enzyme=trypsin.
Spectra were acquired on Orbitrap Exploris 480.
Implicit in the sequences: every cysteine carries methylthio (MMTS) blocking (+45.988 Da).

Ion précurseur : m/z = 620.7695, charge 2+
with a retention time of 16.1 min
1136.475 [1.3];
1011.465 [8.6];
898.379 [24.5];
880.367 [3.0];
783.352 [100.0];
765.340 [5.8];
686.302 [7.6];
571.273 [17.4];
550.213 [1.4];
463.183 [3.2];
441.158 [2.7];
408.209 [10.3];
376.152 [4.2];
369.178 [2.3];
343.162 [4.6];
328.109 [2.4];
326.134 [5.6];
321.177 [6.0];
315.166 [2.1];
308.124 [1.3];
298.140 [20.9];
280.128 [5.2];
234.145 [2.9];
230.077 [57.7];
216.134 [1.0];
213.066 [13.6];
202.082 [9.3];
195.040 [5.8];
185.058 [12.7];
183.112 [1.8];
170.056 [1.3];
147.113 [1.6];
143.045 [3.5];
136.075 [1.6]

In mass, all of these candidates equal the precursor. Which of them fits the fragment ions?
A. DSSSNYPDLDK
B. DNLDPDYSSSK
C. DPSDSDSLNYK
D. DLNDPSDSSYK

DNLDPDYSSSK, labeled B. Number of matched b and y ions: 1 for A, 11 for B, 1 for C and 5 for D.

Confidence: 0.99
Peak identities:
- 783.352: y7
- 230.077: b2
- 898.379: y8
- 571.273: y5
- 408.209: y4
- 202.082: a2
- 1011.465: y9
- 686.302: y6
- 321.177: y3
- 765.340: y7-H2O
- 326.134: b3-NH3
- 343.162: b3
- 376.152: internal-PDY
- 463.183: internal-PDYS
- 880.367: y8-H2O
- 234.145: y2
- 441.158: b4-NH3
- 315.166: a3
- 136.075: Imm-Y
- 147.113: y1
- 550.213: internal-PDYSS
- 216.134: y2-H2O